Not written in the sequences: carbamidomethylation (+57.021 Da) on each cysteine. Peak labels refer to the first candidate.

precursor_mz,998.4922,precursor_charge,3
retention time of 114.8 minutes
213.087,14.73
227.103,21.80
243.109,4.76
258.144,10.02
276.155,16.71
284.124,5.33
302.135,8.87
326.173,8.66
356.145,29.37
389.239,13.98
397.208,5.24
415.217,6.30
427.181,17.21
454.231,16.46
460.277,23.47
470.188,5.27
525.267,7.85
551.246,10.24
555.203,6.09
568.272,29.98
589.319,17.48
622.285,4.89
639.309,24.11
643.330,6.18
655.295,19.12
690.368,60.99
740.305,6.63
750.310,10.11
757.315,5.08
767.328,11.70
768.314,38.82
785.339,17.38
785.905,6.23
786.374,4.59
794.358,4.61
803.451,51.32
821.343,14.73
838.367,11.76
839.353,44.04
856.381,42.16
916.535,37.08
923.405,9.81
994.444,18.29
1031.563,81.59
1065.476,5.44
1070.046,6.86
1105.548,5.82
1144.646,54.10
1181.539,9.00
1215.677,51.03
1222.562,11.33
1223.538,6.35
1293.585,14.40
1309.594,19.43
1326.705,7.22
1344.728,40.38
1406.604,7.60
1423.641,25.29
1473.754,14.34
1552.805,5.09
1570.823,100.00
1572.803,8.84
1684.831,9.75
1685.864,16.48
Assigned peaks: 276.155 = y2, 389.239 = y3, 460.277 = y4, 589.319 = y5, 690.368 = y6, 803.451 = y7, 916.535 = y8, 1031.563 = y9, 1144.646 = y10, 1215.677 = y11, 1344.728 = y12, 1473.754 = y13, 1570.823 = y14, 785.339 = b9, 856.381 = b10, 1181.539 = b13, 1309.594 = b14, 1423.641 = b15, 258.144 = y2-H2O, 1326.705 = y12-H2O, 1552.805 = y14-H2O, 555.203 = b6-NH3, 767.328 = b9-H2O, 768.314 = b9-NH3, 838.367 = b10-H2O, 839.353 = b10-NH3, 1406.604 = b15-NH3, 213.087 = internal PD, 227.103 = internal PE, 243.109 = internal QN, 284.124 = internal APD, 302.135 = internal TEA, 326.173 = internal PDI, 356.145 = internal PEE, 397.208 = internal APDI, 415.217 = internal ITEA, 427.181 = internal PEEA, 454.231 = internal PDIQ, 470.188 = internal NPEE, 568.272 = internal PDIQN, 655.295 = internal PEEALD
Top hit: GNVGDEGGVAPDIQNPEEALDLITEAIEK, confident
Theoretical neutral mass: 2992.4513 Da | Mass error: +1.2 ppm | Explained intensity: 82% | Backbone bonds with an ion: 17 of 28 | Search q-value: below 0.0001 | Order not shown by the fragments: G1-V9, P11-I13, E28-K29

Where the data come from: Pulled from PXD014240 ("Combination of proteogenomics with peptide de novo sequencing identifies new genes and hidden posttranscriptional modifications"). Sample from Sordaria macrospora. Sample conditions: strain: R19027 (wild type); genotype: wild type; genome: PRJNA391581; material: mycelium; time: 7 days; medium: BMM liquid medium; method: trypsin digestion, pH 8. Cleaved with trypsin.